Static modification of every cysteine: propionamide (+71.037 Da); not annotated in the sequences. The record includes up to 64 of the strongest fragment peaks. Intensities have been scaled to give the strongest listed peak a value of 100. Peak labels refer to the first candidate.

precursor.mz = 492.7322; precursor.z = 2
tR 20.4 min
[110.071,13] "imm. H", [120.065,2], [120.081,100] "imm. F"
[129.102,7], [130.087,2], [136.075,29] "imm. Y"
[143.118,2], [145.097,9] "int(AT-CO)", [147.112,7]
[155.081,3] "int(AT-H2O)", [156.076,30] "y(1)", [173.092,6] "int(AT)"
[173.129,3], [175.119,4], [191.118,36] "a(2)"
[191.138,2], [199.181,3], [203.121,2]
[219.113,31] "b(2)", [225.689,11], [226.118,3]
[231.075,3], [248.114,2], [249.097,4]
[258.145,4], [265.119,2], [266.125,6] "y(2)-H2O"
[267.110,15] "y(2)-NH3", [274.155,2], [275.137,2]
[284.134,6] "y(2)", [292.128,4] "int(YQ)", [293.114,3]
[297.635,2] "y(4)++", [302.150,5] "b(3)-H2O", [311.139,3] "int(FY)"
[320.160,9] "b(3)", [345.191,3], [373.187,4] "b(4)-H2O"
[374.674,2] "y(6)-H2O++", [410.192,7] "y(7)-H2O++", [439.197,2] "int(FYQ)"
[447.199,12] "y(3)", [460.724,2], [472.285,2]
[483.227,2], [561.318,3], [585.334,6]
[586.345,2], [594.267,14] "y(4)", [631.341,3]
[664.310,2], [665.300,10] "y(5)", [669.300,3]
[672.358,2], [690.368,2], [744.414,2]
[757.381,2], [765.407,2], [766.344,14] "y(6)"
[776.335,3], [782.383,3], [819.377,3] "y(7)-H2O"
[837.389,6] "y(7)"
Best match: FATAFYQH, probability 99%
Formula: C48H61N11O12
Monoisotopic mass: 983.4501 Da
Precursor error: -0.3 ppm
Intensity explained: 76%
Bonds covered: 7 of 7
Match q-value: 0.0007
Organism: Bos taurus
Specificity: one end was not made by the enzyme
Residues the ladder does not order: none

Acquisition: Cleavage enzyme: trypsin. Spectra from Orbitrap Exploris 240, fragmentation method HCD.